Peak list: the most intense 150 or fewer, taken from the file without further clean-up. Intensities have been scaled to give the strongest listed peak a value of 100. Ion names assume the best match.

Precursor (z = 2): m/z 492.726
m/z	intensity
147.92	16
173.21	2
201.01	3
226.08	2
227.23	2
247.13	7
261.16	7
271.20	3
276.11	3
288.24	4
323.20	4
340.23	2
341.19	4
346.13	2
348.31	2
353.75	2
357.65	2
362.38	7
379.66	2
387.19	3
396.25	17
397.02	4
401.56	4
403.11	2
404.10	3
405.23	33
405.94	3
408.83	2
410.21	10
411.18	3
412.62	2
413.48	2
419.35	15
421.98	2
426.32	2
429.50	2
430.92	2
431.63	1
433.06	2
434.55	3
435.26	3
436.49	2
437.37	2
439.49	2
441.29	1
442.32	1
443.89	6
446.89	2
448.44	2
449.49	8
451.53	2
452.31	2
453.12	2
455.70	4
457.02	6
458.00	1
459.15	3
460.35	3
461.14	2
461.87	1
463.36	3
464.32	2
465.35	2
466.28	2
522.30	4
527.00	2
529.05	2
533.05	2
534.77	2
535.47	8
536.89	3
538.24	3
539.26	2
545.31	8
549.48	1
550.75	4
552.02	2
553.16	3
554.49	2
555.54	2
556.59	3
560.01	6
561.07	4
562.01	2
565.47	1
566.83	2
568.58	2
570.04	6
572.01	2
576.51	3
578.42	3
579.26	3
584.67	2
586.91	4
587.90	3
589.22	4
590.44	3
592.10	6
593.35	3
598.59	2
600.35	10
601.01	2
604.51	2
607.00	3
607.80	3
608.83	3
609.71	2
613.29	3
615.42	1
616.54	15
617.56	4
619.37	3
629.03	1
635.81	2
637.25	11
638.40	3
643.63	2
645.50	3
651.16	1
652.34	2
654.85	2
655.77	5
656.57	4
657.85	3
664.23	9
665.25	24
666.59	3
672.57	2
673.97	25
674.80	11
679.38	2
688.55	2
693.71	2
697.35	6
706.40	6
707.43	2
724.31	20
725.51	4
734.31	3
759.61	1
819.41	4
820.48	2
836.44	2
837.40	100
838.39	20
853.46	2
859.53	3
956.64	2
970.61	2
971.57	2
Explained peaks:
837.40: b7
724.31: b6
838.39: b7 isotope
147.92: y1
419.35: b7++
637.25: b5
410.21: b7-H2O++
261.16: y2
706.40: b6-H2O
697.35: y6
522.30: b4
288.24: b2
819.41: b7-H2O
638.40: b5 isotope
271.20: b2-NH3
435.26: b3
820.48: b7-H2O isotope
707.43: b6-H2O isotope
Proposed peptide: MRFSDSIE
Posterior probability: 99%
Mods: none | Formula: C41H65N11O15S | Explained intensity: 33% | Backbone bonds with an ion: 6 of 7 | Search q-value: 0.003 | Protein: Vacuolar transporter chaperone complex subunit 2 (vtc2, O13718) | Protein positions: 1-8

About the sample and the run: Organism(s): Schizosaccharomyces pombe OY26. Sample details: strain: oy26; material: whole cell lysate; extract: in-gel digest with GluC. Protein cleavage by Glu-C. Fragmentation was carried out by CID, with LTQ Orbitrap Elite as the instrument. Fragment m/z values are accurate only to about 0.5.